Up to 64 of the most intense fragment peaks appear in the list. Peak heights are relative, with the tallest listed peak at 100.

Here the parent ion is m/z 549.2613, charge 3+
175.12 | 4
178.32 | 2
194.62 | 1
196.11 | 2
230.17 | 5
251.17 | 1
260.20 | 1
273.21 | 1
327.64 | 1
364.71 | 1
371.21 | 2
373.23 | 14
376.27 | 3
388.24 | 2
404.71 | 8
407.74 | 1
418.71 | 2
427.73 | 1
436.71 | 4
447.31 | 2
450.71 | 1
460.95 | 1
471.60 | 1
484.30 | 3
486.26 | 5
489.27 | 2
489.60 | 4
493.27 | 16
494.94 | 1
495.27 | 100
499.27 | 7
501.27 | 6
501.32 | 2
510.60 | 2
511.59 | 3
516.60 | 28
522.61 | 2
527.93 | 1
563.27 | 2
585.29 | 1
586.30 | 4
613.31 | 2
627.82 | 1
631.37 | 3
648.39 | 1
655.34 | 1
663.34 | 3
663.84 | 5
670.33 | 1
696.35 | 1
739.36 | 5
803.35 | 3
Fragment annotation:
  175.12 y1 +R
  388.24 y3 +GR
  194.62 y3++
  501.32 y4 +L
  251.17 y4++
  648.39 y5 +F
  373.23 y6++ +P
  563.27 b3 +[TMT6plex]-M[Oxidation]AD
  371.21 y3-NH3
  484.30 y4-NH3
  631.37 y5-NH3
  364.71 y6-NH3++
  407.74 y7-H3PO4++
  493.27 y10-H3PO4++
  586.30 y12-H3PO4++
  499.27 b3-CH4SO
  613.31 b5-CH4SO
  670.33 b6-CH4SO
  803.35 b7-H3PO4
  516.60 precursor-H3PO4+++
  527.93 precursor-CH4SO+++
  230.17 intact tag
Sequence: [TMT6plex]-M[Oxidation]ADGGGS[Phospho]PFLGRR
Reliability: 99%
Chemical formula: C63[13C]4H110N20[15N]O23PS; Monoisotopic mass: 1644.7646 Da; Mass error: -1.6 ppm; Bond coverage: 6 of 12; Source protein: Vinexin (Sorbs3, Q9R1Z8); Position in protein: 406-418; Protein's organism: Mus musculus; Measured neutral mass: 1644.762 Da

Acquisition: The specimen is from Mus musculus. Sample details: strain: C57BL/6J; material: quadriceps muscle; extract: TiO2 phosphopeptide enrichment (acetyl-lysine flow-through); sex: female; mixed groups: young, aged, aged + Corylin, pooled reference. The peptides result from digestion with trypsin. Data were collected on Orbitrap Fusion Lumos.